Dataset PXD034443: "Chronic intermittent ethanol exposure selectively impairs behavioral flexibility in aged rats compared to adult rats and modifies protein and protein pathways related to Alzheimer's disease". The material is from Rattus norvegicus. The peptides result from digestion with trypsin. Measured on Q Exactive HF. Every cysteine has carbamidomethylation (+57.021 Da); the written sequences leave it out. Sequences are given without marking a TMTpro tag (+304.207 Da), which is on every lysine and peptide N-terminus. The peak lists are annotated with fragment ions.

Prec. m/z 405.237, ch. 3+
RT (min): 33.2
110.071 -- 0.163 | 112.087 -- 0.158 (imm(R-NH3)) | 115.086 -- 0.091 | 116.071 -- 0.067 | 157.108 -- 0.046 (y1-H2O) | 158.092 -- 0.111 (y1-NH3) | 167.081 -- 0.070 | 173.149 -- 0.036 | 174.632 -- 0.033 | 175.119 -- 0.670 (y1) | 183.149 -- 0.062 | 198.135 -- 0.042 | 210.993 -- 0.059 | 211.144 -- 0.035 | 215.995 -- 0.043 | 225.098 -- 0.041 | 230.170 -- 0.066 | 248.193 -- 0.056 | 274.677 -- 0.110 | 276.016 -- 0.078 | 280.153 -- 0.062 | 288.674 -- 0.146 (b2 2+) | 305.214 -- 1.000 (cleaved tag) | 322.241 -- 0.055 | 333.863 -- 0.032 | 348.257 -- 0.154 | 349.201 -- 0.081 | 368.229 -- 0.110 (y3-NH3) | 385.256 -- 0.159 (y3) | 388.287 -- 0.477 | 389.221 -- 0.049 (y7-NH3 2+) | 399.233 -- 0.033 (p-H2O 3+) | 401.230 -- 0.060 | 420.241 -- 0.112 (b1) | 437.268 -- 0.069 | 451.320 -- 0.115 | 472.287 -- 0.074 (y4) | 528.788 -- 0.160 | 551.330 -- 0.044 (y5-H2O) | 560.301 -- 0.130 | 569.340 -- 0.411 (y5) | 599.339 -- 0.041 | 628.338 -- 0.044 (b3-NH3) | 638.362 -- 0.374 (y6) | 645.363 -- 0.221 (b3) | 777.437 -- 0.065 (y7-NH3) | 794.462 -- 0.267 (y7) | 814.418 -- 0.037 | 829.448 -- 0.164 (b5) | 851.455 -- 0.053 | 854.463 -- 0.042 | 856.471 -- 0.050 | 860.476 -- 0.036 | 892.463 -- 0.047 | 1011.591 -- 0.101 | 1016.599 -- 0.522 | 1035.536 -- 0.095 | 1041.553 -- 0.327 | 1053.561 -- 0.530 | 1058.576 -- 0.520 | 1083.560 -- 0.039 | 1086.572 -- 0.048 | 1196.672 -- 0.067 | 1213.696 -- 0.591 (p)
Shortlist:
  DRS(-h2o)PSPLR | high, 90%
Calculated monoisotopic mass: 1212.6900 Da
Bonds covered: 6 of 7
Protein match: Calcium-regulated heat stable protein 1 (Carhsp1, Q9WU49)
Order not fixed by the main ion series: P6-L7